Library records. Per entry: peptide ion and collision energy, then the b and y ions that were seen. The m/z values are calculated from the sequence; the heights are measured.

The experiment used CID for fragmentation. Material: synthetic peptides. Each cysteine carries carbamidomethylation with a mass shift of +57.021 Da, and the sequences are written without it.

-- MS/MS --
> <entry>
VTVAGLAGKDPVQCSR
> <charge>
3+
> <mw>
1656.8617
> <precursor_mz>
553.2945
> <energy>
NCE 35
#M/Z  int  label
175.119  9  y1
201.123  87  b2
211.594  6  y3++
262.151  14  y2
275.624  36  y4++
300.192  34  b3
325.158  14  y5++
371.229  134  b4
373.684  124  y6++
399.248  6  b9++
422.182  59  y3
428.250  28  b5
431.198  31  y7++
456.761  58  b10++
495.245  154  y8++
505.287  179  b11++
523.756  949  y9++
541.334  245  b6
550.240  5  y4
554.822  1  b12++
559.275  127  y10++
612.372  230  b7
615.817  239  y11++
618.851  49  b13++
644.327  999  y12++
649.309  29  y5
669.393  20  b8
679.846  648  y13++
698.866  10  b14++
729.380  850  y14++
742.382  7  b15++
746.361  151  y6
779.904  110  y15++
797.488  19  b9
861.388  49  y7
912.515  78  b10
989.483  1  y8
1009.568  20  b11
1046.505  1  y9
1108.636  20  b12
1236.695  1  b13

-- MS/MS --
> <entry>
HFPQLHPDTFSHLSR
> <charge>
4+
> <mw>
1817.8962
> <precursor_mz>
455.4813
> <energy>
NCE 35
#M/Z  int  label
143.071  5  b2++
171.436  6  y4+++
175.119  43  y1
188.121  6  y3++
200.447  7  y5+++
249.470  12  y6+++
254.134  4  b6+++
255.627  6  b4++
256.651  276  y4++
262.151  87  y2
283.152  15  y7+++
285.135  301  b2
286.485  56  b7+++
300.167  41  y5++
312.169  19  b5++
353.845  104  y9+++
358.510  42  b9+++
373.701  25  y6++
375.235  299  y3
380.698  217  b6++
382.187  35  b3
399.532  169  y10+++
407.533  412  b10+++
424.225  127  y7++
429.224  28  b7++
436.544  478  b11+++
437.226  298  y11+++
479.913  26  y12+++
481.738  38  y8++
482.230  110  b12+++
486.738  122  b8++
510.246  73  b4
512.264  999  y13+++
512.294  999  y4
530.265  734  y9++
537.262  55  b9++
548.935  38  b14+++
561.286  374  y14+++
598.794  62  y10++
599.326  89  y5
610.796  63  b10++
623.330  198  b5
654.312  153  b11++
655.336  75  y11++
719.365  9  y12++
746.394  35  y6
760.389  44  b6
767.892  9  y13++
779.383  16  b13++
841.426  3  y14++
847.442  23  y7
962.469  9  y8
972.469  3  b8
1059.522  15  y9

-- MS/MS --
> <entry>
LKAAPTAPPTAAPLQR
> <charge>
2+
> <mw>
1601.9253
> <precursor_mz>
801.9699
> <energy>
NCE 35
#M/Z  int  label
242.186  13  b2
303.178  6  y2
313.223  16  b3
384.261  76  b4
416.262  1  y3
424.255  3  b9++
427.248  6  y8++
475.775  93  y9++
481.313  8  b5
510.298  1  b11++
511.293  20  y10++
513.314  110  y4
561.817  6  y11++
582.361  27  b6
584.352  60  y5
594.343  2  b13++
610.343  69  y12++
645.862  69  y13++
653.398  360  b7
655.389  45  y6
681.380  13  y14++
745.428  42  y15++
750.451  30  b8
756.436  30  y7
847.504  6  b9
853.489  58  y8
948.551  15  b10
950.542  999  y9
1019.588  24  b11
1021.579  71  y10
1090.625  88  b12
1122.627  40  y11
1187.678  2  b13
1219.679  802  y12
1290.716  63  y13
1300.762  4  b14
1361.754  112  y14
1428.821  22  b15

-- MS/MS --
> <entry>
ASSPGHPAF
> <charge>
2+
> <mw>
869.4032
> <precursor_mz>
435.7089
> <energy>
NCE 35
#M/Z  int  label
159.076  94  b2
166.086  115  y1
236.121  4  y4++
237.123  23  y2
246.108  41  b3
269.124  1  b6++
313.158  201  y6++
334.176  85  y3
343.161  17  b4
353.169  42  b8++
356.674  999  y7++
400.183  104  b5
400.190  104  y8++
471.235  19  y4
528.257  47  y5
537.242  61  b6
625.309  627  y6
634.294  6  b7
705.331  70  b8
712.341  349  y7
799.373  8  y8

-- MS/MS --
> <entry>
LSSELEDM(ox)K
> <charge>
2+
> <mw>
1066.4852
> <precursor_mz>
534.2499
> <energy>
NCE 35
#M/Z  int  label
201.123  193  b2
288.155  22  b3
294.148  335  y2
326.155  15  y5++
409.175  225  y3
417.198  130  b4
434.192  219  y7++
477.708  124  y8++
530.282  3  b5
538.218  30  y4
651.302  435  y5
659.325  88  b6
774.352  268  b7
780.344  162  y6
867.376  999  y7
921.387  52  b8
954.408  235  y8

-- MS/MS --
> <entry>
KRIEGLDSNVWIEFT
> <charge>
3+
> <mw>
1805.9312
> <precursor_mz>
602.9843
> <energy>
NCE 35
#M/Z  int  label
199.647  1  b3++
264.169  2  b4++
267.134  71  y2
285.203  1  b2
292.679  1  b5++
349.221  13  b6++
396.177  26  y3
398.287  10  b3
406.735  94  b7++
450.251  17  b8++
507.272  41  b9++
509.261  18  y4
527.330  7  b4
556.807  167  b10++
584.352  8  b5
649.846  100  b11++
695.340  38  y5
697.436  18  b6
706.388  180  b12++
770.910  999  b13++
794.408  3  y6
812.462  14  b7
839.925  5  y14++
844.444  685  b14++
899.495  2  b8
908.451  1  y7
995.483  1  y8
1013.537  3  b9
1110.510  1  y9
1112.606  2  b10
1280.616  1  y11

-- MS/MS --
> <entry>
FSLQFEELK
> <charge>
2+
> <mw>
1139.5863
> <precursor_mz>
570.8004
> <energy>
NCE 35
#M/Z  int  label
235.108  244  b2
260.197  143  y2
333.179  1  y5++
348.192  30  b3
389.239  128  y3
397.208  15  y6++
453.750  476  y7++
476.250  225  b4
497.266  42  y8++
518.282  281  y4
623.319  76  b5
665.350  999  y5
752.361  69  b6
793.409  824  y6
881.404  110  b7
906.493  949  y7
993.525  276  y8
994.488  222  b8

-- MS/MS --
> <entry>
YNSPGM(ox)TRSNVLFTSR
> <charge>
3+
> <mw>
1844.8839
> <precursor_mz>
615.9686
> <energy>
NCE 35
#M/Z  int  label
175.119  1  y1
255.637  3  y4++
262.151  9  y2
278.114  178  b2
312.179  3  y5++
361.713  3  y6++
363.199  16  y3
365.146  80  b3
418.735  1  y7++
462.198  7  b4
462.206  7  b8++
462.251  7  y8++
505.722  4  b9++
510.267  70  y4
590.825  41  y10++
623.351  81  y5
664.343  89  y11++
666.255  6  b6
668.819  31  b12++
692.854  53  y12++
722.420  13  y6
741.380  991  y13++
742.354  158  b13++
767.303  3  b7
784.896  999  y14++
792.877  3  b14++
836.393  3  b15++
836.462  3  y7
841.918  84  y15++
923.404  8  b8
923.495  8  y8

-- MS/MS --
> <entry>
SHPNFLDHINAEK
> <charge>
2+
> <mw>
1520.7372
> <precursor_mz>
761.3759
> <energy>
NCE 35
#M/Z  int  label
225.098  104  b2
276.155  5  y2
322.151  6  b3
347.193  15  y3
356.193  1  y6++
406.190  1  b7++
413.706  1  y7++
436.194  16  b4
461.235  49  y4
470.248  1  y8++
474.720  6  b8++
531.262  8  b9++
543.783  12  y9++
574.320  27  y5
583.262  31  b5
588.283  22  b10++
600.804  11  y10++
623.802  31  b11++
649.330  999  y11++
688.323  165  b12++
696.346  48  b6
711.378  216  y6
717.860  45  y12++
811.373  138  b7
826.405  84  y7
939.489  64  y8
948.432  26  b8
1061.516  63  b9
1086.558  67  y9
1175.559  23  b10
1200.601  28  y10
1246.596  29  b11
1297.654  889  y11
1375.639  26  b12

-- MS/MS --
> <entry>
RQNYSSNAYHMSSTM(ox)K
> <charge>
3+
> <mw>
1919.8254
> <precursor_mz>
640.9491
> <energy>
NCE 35
#M/Z  int  label
200.109  2  b3++
281.640  12  b4++
285.134  21  y5++
285.167  21  b2
294.148  54  y2
325.156  42  b5++
395.196  52  y3
399.210  52  b3
419.183  423  y7++
425.694  48  b7++
461.212  446  b8++
482.228  69  y4
500.715  160  y8++
536.234  91  y9++
542.744  44  b9++
562.273  107  b4
569.260  400  y5
593.255  108  y10++
611.273  999  b10++
649.305  79  b5
676.794  387  b11++
680.287  25  y12++
700.300  678  y6
720.310  274  b12++
736.337  76  b6
763.826  67  b13++
814.350  137  b14++
818.840  14  y14++
837.359  664  y7
850.380  194  b7
882.869  59  y15++
887.867  352  b15++
921.417  652  b8
1000.423  162  y8
1071.460  55  y9
1084.481  665  b9
1185.503  5  y10
1221.540  30  b10
1272.535  8  y11
1352.580  4  b11
1359.567  3  y12
1439.612  9  b12
1526.644  2  b13